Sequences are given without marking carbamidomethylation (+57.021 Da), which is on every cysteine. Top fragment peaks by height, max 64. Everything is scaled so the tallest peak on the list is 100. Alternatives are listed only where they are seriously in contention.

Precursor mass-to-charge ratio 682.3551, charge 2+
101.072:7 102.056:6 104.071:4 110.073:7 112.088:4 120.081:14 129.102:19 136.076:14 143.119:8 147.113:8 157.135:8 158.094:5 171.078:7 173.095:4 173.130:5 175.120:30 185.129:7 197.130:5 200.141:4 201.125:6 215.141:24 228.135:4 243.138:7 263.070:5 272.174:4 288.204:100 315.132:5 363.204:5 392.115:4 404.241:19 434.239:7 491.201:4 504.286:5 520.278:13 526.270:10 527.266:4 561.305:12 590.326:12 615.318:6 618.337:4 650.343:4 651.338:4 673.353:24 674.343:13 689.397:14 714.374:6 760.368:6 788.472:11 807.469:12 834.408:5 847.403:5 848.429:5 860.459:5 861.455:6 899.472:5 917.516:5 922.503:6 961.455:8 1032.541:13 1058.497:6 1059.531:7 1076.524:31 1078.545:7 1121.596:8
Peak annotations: 175.120 y1 +R | 363.204 y3 +TS | 434.239 y4 +A | 590.326 y5 +K(+27.99) | 689.397 y6 +V | 788.472 y7 +V | 917.516 y8 +E | 1032.541 y9 +D | 185.129 b2 +AL | 158.094 y1-NH3 | 157.135 a2 | 673.353 precursor-H2O(2+) | 392.115 internal M(+15.99)DE | 102.056 immonium E | 112.088 immonium R-NH3
Best match: ALM(+15.99)DEVVK(+27.99)ATSR (confidence 0.90)
Monoisotopic mass: 1362.6813 Da
Intensity explained: 24%
Protein match: Phosphoglycerate kinase 1 (PGK1, P00558)
Residues: 354-365
Species: Homo sapiens
Observed mass: 1362.696 Da
Order taken from the database: A1-L2, T10-S11

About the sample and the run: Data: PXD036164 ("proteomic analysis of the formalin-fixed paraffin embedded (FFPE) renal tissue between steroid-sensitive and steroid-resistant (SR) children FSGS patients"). The sample under study is from Homo sapiens. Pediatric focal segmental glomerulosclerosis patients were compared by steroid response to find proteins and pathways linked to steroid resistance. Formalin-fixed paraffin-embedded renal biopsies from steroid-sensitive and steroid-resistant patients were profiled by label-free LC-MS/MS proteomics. The sample: material: kidney biopsy, formalin-fixed paraffin-embedded; clinical group: focal segmental glomerulosclerosis (children). Digestion was done with trypsin. Setup: Q Exactive HF, HCD.